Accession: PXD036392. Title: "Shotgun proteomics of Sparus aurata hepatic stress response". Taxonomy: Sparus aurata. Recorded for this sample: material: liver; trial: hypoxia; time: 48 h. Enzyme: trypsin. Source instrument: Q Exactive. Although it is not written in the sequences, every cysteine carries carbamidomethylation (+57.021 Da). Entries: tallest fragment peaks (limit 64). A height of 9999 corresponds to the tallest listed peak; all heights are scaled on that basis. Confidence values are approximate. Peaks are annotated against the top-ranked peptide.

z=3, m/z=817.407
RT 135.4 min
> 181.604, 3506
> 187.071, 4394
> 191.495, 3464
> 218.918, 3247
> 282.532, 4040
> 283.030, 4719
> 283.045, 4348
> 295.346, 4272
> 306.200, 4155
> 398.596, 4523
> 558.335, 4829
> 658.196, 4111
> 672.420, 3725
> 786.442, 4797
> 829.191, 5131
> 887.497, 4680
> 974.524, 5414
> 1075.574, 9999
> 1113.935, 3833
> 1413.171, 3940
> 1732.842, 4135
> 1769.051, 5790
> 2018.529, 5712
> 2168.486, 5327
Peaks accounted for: 1075.574 y10 | 974.524 y9 | 558.335 y5 | 786.442 y7 | 887.497 y8
Peptide: EPGEYISLDGNSLTSTDLVNLGR
How sure: 60%
Precursor neutral mass: 2449.199 Da